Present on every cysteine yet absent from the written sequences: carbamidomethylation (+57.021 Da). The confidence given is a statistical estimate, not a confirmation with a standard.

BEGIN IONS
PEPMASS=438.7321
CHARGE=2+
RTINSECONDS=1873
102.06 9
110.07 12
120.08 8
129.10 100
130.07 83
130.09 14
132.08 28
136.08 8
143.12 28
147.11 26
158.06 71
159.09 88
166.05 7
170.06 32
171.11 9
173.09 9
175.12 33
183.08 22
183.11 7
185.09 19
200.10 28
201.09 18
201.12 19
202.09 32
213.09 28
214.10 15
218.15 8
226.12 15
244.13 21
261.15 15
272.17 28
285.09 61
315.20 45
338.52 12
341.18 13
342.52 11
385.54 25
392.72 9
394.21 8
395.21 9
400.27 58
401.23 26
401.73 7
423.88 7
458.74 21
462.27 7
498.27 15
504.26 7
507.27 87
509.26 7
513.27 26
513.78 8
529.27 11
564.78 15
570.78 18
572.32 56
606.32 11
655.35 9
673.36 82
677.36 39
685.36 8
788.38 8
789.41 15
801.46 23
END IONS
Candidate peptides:
1. AQAGSFPAK (0.99)
Mods: none | Formula: C39H61N11O12 | Calculated monoisotopic mass: 875.4501 Da | Explained intensity: 21% | Bonds covered: 6 of 8 | Organism: Mus musculus | Residues whose order the peaks leave open: A1-Q2, G4-S5
Ion assignments: y(1)-H2O at 129.10, y(3) at 315.20, y(7) at 677.36, b(2) at 200.10, y(1) at 147.11, b(2)-NH3 at 183.08, y(2)-NH3 at 201.12, y(1)-NH3 at 130.09, y(6) at 606.32, immonium F at 120.08, y(2) at 218.15, y(8)-H2O^2 at 394.21, y(4) at 462.27
Likely co-fragmented peptide: WDPDKTGDKPR [z=3] - y(1) at 175.12, y(2) at 272.17, y(3) at 400.27, y(5) at 572.32, y(6) at 673.36, y(7) at 801.46

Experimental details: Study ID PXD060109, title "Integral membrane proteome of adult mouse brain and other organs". The sample was sourced from Mus musculus. Recorded for this sample: genotype: wild type; material: forebrain; extract: integral membrane fraction (carbonate-extracted); time: adult. Digestion of the proteins employed trypsin.